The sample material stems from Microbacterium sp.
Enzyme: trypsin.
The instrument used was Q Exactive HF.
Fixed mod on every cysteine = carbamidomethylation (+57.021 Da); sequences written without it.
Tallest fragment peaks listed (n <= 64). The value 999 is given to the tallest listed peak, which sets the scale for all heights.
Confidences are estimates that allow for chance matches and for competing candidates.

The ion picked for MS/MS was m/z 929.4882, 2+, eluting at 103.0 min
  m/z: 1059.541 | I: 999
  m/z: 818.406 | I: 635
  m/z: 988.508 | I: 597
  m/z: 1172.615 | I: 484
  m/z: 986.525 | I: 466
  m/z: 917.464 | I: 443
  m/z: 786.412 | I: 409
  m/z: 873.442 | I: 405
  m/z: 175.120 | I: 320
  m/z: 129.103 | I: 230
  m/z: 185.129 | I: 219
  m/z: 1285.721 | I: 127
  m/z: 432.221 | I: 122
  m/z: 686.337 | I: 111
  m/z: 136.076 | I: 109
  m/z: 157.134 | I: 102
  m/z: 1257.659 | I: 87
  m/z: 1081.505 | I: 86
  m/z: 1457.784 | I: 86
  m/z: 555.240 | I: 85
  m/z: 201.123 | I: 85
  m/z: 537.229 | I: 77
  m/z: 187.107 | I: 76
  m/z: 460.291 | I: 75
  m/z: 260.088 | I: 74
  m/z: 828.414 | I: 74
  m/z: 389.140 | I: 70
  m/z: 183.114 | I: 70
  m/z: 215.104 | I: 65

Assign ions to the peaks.
y1+ 175.120 | y4+ 432.221 | y8+ 818.406 | y9+ 917.464 | y10+ 988.508 | y11+ 1059.541 | y12+ 1172.615 | y13+ 1285.721 | y15+ 1457.784 | b2+ 185.129 | b7+ 686.337 | y17-H2O++ 828.414 | b6-H2O+ 555.240 | a2+ 157.134 | internal VS 187.107 | internal SGD 260.088

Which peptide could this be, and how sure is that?
LAESGDLLAAVSALDEAGR (highly likely, 90%)
Likely co-fragmented peptide: MDSLLTSTYSSETLDGVLSPNDTLAR, charge 3, m/z 929.45; its peaks: y4+ 460.291 | y7+ 786.412 | y8+ 873.442 | y9+ 986.525